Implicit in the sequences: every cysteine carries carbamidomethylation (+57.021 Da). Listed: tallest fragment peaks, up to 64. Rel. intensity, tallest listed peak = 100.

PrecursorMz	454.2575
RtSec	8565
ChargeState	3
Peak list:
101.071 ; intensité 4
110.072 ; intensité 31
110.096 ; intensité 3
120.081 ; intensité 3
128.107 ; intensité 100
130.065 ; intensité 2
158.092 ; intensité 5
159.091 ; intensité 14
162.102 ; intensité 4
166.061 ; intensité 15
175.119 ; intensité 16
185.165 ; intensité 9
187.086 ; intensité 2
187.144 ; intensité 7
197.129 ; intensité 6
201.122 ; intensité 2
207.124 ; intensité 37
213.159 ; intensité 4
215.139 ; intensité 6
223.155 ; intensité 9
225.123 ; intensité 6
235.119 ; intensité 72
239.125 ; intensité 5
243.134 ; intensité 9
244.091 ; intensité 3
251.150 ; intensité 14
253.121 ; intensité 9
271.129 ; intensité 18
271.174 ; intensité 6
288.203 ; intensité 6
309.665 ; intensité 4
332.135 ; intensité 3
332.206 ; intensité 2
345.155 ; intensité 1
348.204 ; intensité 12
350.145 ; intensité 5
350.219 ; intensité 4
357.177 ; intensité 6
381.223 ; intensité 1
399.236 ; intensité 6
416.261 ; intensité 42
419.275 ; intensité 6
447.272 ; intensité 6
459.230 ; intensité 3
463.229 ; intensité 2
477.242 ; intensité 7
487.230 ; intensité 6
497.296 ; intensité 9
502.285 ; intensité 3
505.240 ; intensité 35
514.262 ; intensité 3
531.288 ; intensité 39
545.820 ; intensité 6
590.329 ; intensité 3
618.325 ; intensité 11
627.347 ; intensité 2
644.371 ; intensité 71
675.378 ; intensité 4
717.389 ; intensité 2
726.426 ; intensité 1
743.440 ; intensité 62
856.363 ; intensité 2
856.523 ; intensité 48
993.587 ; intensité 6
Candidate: [+42.0106]-LDPHLVLDQLR
Probability: 0.85
Alternatives: none
Modified residues: acetylation on the N-terminus
Chemical formula: C61H101N17O18
Theoretical neutral mass: 1359.7510 Da
Mass error: -0.3 ppm
Neutral mass: 1359.751 Da
Residues the ladder does not order: L1-D2
Annotated peaks: 101.071 Q immonium | 110.072 H immonium | 128.107 a1 | 158.092 y1-NH3 | 175.119 y1 | 185.165 LV-CO internal | 207.124 PH-CO internal | 213.159 LV internal | 223.155 HL-CO internal | 235.119 PH internal | 243.134 a2 | 244.091 DQ internal | 251.150 HL internal | 253.121 b4++ | 271.129 b2 | 271.174 y2-NH3 | 288.203 y2 | 309.665 b5++ | 348.204 PHL internal | 350.145 DPH internal | 350.219 HLV internal | 357.177 LDQ internal | 399.236 y3-NH3 | 416.261 y3 | 447.272 PHLV internal | 463.229 DPHL internal | 477.242 a4 | 487.230 b4-H2O | 497.296 y8++ | 505.240 b4 | 514.262 y4-NH3 | 531.288 y4 | 545.820 y9++ | 590.329 a5 | 618.325 b5 | 627.347 y5-NH3 | 644.371 y5 | 675.378 PHLVLD internal | 717.389 b6 | 743.440 y6 | 856.523 y7 | 993.587 y8

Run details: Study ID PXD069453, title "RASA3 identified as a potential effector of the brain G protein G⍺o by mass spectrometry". The material is from Mus musculus. Sample details: material: whole brain lysate immunoprecipitate; treatment: anti-Gαo IP, GTPγS; dose: 100 µM nucleotide; extract: gel plug in-gel tryptic digest. The proteins underwent trypsin digestion. The mass spectrometer used for acquisition was Q Exactive Plus.